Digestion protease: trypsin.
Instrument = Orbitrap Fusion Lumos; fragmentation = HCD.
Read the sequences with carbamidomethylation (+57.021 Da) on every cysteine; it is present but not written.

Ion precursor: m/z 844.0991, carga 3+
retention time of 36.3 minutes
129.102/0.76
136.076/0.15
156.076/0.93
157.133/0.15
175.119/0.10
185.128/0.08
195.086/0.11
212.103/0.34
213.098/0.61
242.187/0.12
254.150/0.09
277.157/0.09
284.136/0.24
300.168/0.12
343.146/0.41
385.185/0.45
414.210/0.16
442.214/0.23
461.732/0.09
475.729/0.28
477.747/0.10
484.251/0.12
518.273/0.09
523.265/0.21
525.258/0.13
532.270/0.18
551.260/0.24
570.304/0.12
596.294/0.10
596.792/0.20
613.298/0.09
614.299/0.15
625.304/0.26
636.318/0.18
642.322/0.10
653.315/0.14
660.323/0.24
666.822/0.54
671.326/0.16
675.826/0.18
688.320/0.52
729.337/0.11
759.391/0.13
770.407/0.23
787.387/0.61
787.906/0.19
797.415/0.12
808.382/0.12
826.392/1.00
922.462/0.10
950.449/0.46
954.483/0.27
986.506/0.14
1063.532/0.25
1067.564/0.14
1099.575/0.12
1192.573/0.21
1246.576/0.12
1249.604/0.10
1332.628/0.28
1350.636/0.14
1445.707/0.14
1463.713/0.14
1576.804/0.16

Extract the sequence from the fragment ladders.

The precursor sits at m/z 844.0991 with charge 3+, so the neutral mass is 2529.275 Da.

y ions: C-terminus first, starting mass water plus a proton (19.018):
y1 156.076: +137.058 = H
y2 213.098: +57.022 = G
y3 284.136: +71.038 = A
y4 385.185: +101.049 = T
y5 484.251: +99.066 = V
y7 729.337: +245.086 = maybe M + N; order not shown
y8 826.392: +97.055 = P
y9 954.483: +128.091 = K
y10 1067.564: +113.081 = L/I
MH+ - last y ion: 1462.72 = a stretch of undetermined residues

b series, reading in from the N-terminus, initial value a proton (1.007):
b2 185.128: +184.121 = maybe A + L/I; order not shown
b 551.260: +366.132 = a stretch of undetermined residues
b 688.320: +137.060 = H
b 787.387: +99.067 = V
b 950.449: +163.062 = Y
b 1063.532: +113.083 = L/I
b 1192.573: +129.041 = E
b 1249.604: +57.031 = G
b 1350.636: +101.032 = T
b 1463.713: +113.077 = L/I
b 1576.804: +113.091 = L/I

The steps fix [184.121][366.132]HVYLEGTLLKP[245.086]VTAGH, where a mass stands for residues that they leave open. Mass does not tell L from I, so L stands for either.

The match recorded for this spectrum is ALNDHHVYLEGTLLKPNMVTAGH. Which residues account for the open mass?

The gap of 184.121 is AL, calculated 184.121.
The gap of 366.132 is NDH, calculated 366.129.
The gap of 245.086 is NM, calculated 245.083.
The whole peptide comes to 2529.280 Da, against 2529.275 measured.

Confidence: 0.99
Fragment annotation:
136.08	immonium Y
156.08	y1
157.13	a2
185.13	b2
195.09	y2-H2O
212.10	PN internal
213.10	y2
242.19	LK internal
277.16	YL internal
284.14	y3
343.15	PNM internal
385.19	y4
442.21	PNMV internal
475.73	b8 2+
477.75	y9 2+
484.25	y5
523.27	b9-H2O 2+
532.27	b9 2+
551.26	b5
596.79	b10 2+
614.30	PNMVTA internal
625.30	b11 2+
660.32	a6
666.82	b12-H2O 2+
675.83	b12 2+
688.32	b6
729.34	y7
759.39	a7
787.39	b7
808.38	y8-H2O
826.39	y8
950.45	b8
954.48	y9
1063.53	b9
1067.56	y10
1192.57	b10
1249.60	b11
1332.63	b12-H2O
1350.64	b12
1445.71	b13-H2O
1463.71	b13
1576.80	b14